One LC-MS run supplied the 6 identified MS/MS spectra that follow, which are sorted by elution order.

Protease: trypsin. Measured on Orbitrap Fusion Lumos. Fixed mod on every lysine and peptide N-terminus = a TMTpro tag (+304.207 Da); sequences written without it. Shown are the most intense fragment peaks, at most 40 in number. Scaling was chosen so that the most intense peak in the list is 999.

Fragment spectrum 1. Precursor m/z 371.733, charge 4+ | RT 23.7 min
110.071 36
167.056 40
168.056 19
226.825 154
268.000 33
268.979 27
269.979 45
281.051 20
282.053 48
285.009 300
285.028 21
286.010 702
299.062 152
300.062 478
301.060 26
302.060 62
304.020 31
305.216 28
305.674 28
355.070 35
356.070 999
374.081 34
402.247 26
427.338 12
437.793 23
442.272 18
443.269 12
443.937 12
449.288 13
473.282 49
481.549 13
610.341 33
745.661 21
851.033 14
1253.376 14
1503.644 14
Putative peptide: HKHANLR (90%)
Peak annotations: 110.071 = immonium H | 305.216 = cleaved tag | 305.674 = y5 2+ | 402.247 = y3 | 437.793 = b2 2+ | 442.272 = b1 | 473.282 = y4 | 610.341 = y5

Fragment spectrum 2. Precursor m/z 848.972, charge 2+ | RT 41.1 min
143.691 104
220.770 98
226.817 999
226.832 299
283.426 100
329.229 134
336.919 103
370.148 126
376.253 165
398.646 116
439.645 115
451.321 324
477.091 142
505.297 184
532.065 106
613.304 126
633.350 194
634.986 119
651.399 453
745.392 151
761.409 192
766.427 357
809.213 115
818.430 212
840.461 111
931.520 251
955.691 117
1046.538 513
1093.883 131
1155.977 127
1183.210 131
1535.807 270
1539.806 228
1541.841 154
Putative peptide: AEQQGIDAEK (99%)
Peak annotations: 376.253 = b1 | 451.321 = y1 | 505.297 = b2 | 633.350 = b3 | 651.399 = y3 | 761.409 = b4 | 766.427 = y4 | 818.430 = b5 | 840.461 = p-NH3 2+ | 931.520 = b6 | 1046.538 = b7

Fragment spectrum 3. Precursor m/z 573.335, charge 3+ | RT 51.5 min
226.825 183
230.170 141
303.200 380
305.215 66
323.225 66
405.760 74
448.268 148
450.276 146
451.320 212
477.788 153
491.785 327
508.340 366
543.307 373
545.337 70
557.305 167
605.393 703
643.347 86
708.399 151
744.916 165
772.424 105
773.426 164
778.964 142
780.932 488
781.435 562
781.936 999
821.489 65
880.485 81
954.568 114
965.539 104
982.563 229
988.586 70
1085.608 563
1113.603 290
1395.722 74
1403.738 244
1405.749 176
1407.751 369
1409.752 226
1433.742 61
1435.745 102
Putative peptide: RTYIGSMPGK (99%)
Peak annotations: 303.200 = y3 2+ | 305.215 = cleaved tag | 448.268 = b5 2+ | 451.320 = y1 | 491.785 = b6 2+ | 508.340 = y2 | 545.337 = b2-NH3 | 557.305 = b7 2+ | 605.393 = y3 | 708.399 = b3-NH3 | 821.489 = b4-NH3 | 880.485 = y6 | 954.568 = a6 | 965.539 = b6-NH3 | 982.563 = b6 | 1085.608 = a7 | 1113.603 = b7

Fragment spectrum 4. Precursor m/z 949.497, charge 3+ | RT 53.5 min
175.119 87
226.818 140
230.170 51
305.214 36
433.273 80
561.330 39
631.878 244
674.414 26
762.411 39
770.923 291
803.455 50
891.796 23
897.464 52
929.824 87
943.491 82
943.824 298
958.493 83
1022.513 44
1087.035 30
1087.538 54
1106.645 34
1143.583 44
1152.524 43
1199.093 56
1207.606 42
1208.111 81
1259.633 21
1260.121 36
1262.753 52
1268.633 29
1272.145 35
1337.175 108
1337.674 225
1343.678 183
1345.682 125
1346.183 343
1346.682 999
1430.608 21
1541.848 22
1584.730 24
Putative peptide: QQIEEATSDYDREKLQER (99%)
Peak annotations: 175.119 = y1 | 305.214 = cleaved tag | 433.273 = b1 | 561.330 = b2 | 631.878 = y7 2+ | 674.414 = b3 | 762.411 = y9-NH3 2+ | 770.923 = y9 2+ | 803.455 = b4 | 943.491 = p-H2O 3+ | 943.824 = p-NH3 3+ | 1022.513 = y14 2+ | 1087.035 = y15 2+ | 1087.538 = y15 2+ iso1 | 1106.645 = y6 | 1143.583 = y16 2+ | 1199.093 = y17-NH3 2+ | 1207.606 = y17 2+ | 1208.111 = y17 2+ iso1 | 1262.753 = y7 | 1584.730 = b11

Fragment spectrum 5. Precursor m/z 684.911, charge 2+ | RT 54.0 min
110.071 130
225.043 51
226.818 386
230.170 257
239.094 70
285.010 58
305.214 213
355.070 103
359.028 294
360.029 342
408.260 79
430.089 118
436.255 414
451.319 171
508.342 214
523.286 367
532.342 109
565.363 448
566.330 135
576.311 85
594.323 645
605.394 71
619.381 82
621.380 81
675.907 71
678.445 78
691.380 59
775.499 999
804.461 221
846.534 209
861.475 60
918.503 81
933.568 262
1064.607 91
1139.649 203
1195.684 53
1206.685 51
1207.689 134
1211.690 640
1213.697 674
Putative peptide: MSAPIGGK (99%)
Peak annotations: 305.214 = cleaved tag | 408.260 = a1 | 436.255 = b1 | 451.319 = y1 | 508.342 = y2 | 523.286 = b2 | 565.363 = y3 | 566.330 = a3 | 576.311 = b3-H2O | 594.323 = b3 | 675.907 = p-H2O 2+ | 678.445 = y4 | 691.380 = b4 | 775.499 = y5 | 804.461 = b5 | 846.534 = y6 | 861.475 = b6 | 918.503 = b7 | 933.568 = y7

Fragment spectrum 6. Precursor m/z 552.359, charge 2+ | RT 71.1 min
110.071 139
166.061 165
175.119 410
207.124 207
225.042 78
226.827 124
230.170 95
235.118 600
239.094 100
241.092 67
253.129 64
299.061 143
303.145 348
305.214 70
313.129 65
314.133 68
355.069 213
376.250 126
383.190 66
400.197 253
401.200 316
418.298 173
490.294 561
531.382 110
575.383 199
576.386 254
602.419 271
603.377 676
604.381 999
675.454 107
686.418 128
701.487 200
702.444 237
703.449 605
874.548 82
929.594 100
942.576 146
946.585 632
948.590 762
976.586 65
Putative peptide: IIAVIDR (90%)
Peak annotations: 175.119 = y1 | 305.214 = cleaved tag | 418.298 = b1 | 531.382 = b2 | 602.419 = b3 | 686.418 = y6 | 701.487 = b4 | 929.594 = b6